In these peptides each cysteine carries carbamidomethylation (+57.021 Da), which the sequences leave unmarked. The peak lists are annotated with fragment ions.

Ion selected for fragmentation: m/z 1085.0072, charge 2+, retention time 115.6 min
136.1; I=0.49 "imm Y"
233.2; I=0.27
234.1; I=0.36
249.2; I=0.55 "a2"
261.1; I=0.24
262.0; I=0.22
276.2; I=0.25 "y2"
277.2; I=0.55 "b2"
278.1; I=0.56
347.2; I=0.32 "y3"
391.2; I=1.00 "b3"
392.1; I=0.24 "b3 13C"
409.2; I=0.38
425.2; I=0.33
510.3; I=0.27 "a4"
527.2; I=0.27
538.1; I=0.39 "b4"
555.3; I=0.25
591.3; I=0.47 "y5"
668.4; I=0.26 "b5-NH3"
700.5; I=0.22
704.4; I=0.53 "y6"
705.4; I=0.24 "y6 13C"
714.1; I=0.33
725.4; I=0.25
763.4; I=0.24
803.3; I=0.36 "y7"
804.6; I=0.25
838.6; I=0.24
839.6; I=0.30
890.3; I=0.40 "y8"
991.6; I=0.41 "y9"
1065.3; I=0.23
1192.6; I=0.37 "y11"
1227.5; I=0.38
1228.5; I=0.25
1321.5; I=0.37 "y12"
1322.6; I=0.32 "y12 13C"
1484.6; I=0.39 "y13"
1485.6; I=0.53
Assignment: LYNFFYENSTSVLDEAEK
Posterior probability: 99%
Molecular formula: C99H141N21O34
Precursor mass error: +2.2 ppm
Backbone bonds with an ion: 13 of 17
Protein's organism: Solanum lycopersicum
Neutral mass: 2168.000 Da
Order not fixed by the main ion series: L1-Y2, N8-S9, D14-E15, E17-K18

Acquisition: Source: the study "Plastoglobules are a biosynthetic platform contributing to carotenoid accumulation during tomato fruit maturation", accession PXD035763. Source organism: Solanum lycopersicum. Plastoglobules were isolated from chloroplasts of mature green tomato fruit and chromoplasts of ripe red fruit. Their proteomes were compared to test whether chromoplast plastoglobules act as a carotenoid biosynthesis platform. Two independent biological replicates were analysed per plastid type. Sample conditions: strain: Micro-Tom; material: fruit plastoglobules. Proteolysis was carried out with trypsin. Data were collected on Orbitrap Exploris 480. Fragments were measured at unit resolution, so match them within 0.5 m/z.